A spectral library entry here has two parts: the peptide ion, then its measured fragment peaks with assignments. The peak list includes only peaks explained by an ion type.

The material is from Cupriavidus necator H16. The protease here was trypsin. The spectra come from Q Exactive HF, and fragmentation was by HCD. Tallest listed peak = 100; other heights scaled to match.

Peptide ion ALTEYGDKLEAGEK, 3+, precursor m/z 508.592
-----
{129.102, 21} [y1-18]
{130.086, 11} [y1-17]
{136.076, 15} [Y immonium]
{147.113, 17} [y1]
{157.134, 100} [a2]
{185.129, 27} [b2]
{187.071, 3} [int. GE]
{187.144, 5} [int. LT-28]
{197.129, 3} [int. LT-18]
{203.103, 29} [int. TE-28]
{213.087, 5} [int. TE-18]
{215.139, 3} [int. LT]
{231.098, 30} [int. TE]
{258.145, 3} [y2-18]
{276.156, 3} [y2]
{286.176, 3} [b3]
{333.177, 6} [y3]
{336.119, 3} [int. YGD]
{387.723, 3} [y7^2+]
{404.214, 16} [y4]
{464.215, 3} [int. YGDK]
{473.746, 11} [y9^2+]
{502.587, 7} [p-18^3+]
{515.247, 4} [y5-18]
{533.257, 13} [y5]
{546.273, 2} [y10-18^2+]
{555.278, 56} [y10^2+]
{610.793, 14} [y11-18^2+]
{619.799, 14} [y11^2+]
{646.340, 14} [y6]
{661.320, 5} [y12-18^2+]
{670.323, 69} [y12^2+]
{717.860, 5} [y13-18^2+]
{726.866, 6} [y13^2+]
{774.433, 7} [y7]
{889.461, 5} [y8]
{946.486, 19} [y9]
{1109.548, 20} [y10]
-----
Match probability: 0.99

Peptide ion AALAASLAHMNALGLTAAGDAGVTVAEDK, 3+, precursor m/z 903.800
-----
{254.150, 19} [int. ASL-18]
{256.166, 16} [b3]
{262.140, 16} [y2]
{272.160, 8} [int. ASL]
{327.202, 11} [b4]
{391.182, 10} [y3]
{398.239, 7} [b5]
{462.220, 36} [y4]
{526.269, 9} [b11^2+]
{561.288, 13} [y5]
{561.790, 21} [b12^2+]
{618.332, 10} [b13^2+]
{646.843, 25} [b14^2+]
{662.337, 30} [y6]
{744.904, 19} [b16-18^2+]
{753.909, 9} [b16^2+]
{761.403, 10} [y7]
{780.421, 8} [b17-18^2+]
{818.426, 37} [y8]
{889.463, 25} [y9]
{937.491, 8} [b10]
{1004.489, 23} [y10]
{1051.536, 14} [b11]
{1061.511, 100} [y11]
{1122.573, 40} [b12]
{1132.548, 63} [y12]
{1203.586, 29} [y13]
{1235.656, 38} [b13]
{1292.679, 45} [b14]
{1304.633, 20} [y14]
{1405.765, 17} [b15]
-----
Match probability: 0.99

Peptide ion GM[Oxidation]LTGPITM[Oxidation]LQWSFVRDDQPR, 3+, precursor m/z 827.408
-----
{175.119, 5} [y1]
{187.144, 5} [int. LT-28]
{205.064, 100} [b2]
{215.139, 13} [int. LT]
{254.150, 9} [b3-64]
{272.174, 5} [y2]
{318.148, 22} [b3]
{355.198, 8} [b4-64]
{400.230, 43} [y3]
{401.186, 7} [b4-18]
{412.219, 10} [b5-64]
{419.196, 19} [b4]
{458.206, 4} [b5-18]
{476.218, 8} [b5]
{515.258, 18} [y4]
{653.320, 7} [y10^2+]
{717.349, 7} [y11^2+]
{773.893, 10} [y12^2+]
{815.407, 9} [y13-64^2+]
{847.409, 10} [y13^2+]
{865.933, 21} [y14-64^2+]
{897.933, 37} [y14^2+]
{954.477, 10} [y15^2+]
{971.003, 52} [y16-64^2+]
{999.514, 72} [y17-64^2+]
{1003.002, 58} [y16^2+]
{1023.007, 6} [y17-17^2+]
{1031.513, 91} [y17^2+]
{1050.038, 63} [y18-64^2+]
{1082.037, 66} [y18^2+]
{1106.580, 27} [y19-64^2+]
{1130.072, 6} [y19-17^2+]
{1138.579, 36} [y19^2+]
-----
Match probability: 0.99